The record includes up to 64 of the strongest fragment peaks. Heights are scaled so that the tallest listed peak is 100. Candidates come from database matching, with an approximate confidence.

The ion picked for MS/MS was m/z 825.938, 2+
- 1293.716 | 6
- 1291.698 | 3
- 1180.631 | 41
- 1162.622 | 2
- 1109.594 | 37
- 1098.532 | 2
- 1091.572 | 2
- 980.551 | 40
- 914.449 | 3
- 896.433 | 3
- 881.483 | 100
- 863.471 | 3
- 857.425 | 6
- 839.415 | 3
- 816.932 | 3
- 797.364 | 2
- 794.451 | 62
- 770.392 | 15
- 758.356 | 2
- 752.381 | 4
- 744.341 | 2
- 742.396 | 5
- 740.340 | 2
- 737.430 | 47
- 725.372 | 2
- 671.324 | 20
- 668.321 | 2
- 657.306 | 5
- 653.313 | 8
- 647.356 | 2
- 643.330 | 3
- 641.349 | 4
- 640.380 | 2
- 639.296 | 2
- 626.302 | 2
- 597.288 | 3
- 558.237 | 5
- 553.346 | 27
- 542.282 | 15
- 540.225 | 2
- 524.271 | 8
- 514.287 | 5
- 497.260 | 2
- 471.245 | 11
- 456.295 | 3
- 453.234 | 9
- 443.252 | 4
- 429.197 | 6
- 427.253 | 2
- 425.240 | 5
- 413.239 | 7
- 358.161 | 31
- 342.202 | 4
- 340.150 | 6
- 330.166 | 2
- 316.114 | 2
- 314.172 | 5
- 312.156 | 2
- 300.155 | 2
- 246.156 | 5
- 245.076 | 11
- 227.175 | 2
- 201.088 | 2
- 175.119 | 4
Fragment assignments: 175.119 -> y1 +R | 246.156 -> y2 +A | 456.295 -> y4 +PL | 553.346 -> y5 +P | 640.380 -> y6 +S | 737.430 -> y7 +P | 794.451 -> y8 +G | 881.483 -> y9 +S | 980.551 -> y10 +V | 1109.594 -> y11 +E | 1180.631 -> y12 +A | 1293.716 -> y13 +L | 647.356 -> y13^2 | 245.076 -> b2 +ED | 358.161 -> b3 +L | 471.245 -> b4 +L | 542.282 -> b5 +A | 671.324 -> b6 +E | 770.392 -> b7 +V | 857.425 -> b8 +S | 914.449 -> b9 +G | 1098.532 -> b11 +PS | 863.471 -> y9-H2O | 1162.622 -> y12-H2O | 340.150 -> b3-H2O | 453.234 -> b4-H2O | 524.271 -> b5-H2O | 653.313 -> b6-H2O | 752.381 -> b7-H2O | 839.415 -> b8-H2O | 896.433 -> b9-H2O | 330.166 -> a3 | 443.252 -> a4 | 514.287 -> a5 | 643.330 -> a6 | 742.396 -> a7 | 816.932 -> p-H2O^2 | 201.088 -> int(AE) | 227.175 -> int(LL) | 300.155 -> int(AEV) | 314.172 -> int(LAE) | 342.202 -> int(DLL) | 413.239 -> int(DLLA) | 427.253 -> int(LLAE)
Call: EDLLAEVSGPSPPLAR
Probability: 99%
Modifications: none | Theoretical neutral mass: 1649.8625 Da | Intensity explained: 91%

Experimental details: Experimental condition: run type: standard. The fragmentation method was HCD. Sample: chemically synthesised peptides.